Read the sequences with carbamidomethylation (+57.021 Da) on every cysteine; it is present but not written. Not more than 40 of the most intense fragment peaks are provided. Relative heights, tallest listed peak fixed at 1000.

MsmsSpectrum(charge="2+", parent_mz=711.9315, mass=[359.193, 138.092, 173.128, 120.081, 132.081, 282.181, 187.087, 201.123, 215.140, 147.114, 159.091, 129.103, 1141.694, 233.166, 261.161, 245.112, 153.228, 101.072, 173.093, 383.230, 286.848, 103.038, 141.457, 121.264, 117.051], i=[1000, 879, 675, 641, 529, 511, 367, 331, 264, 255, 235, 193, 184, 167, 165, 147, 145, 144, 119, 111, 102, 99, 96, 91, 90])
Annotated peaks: nothing assigned
Match: unknown
Neutral mass: 1421.848 Da

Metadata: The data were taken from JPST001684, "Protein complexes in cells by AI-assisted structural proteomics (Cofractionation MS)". In terms of species, the sample is from Bacillus subtilis subsp. subtilis str. 168. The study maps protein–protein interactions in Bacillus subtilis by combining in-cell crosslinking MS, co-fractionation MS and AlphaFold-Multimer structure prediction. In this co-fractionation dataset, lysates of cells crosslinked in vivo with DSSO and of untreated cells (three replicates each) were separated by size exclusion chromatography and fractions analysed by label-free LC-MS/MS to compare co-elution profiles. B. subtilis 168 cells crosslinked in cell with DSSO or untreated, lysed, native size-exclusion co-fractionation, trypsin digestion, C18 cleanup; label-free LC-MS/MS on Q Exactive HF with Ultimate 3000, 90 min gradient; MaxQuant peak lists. Recorded for this sample: strain: 168. Digest: trypsin.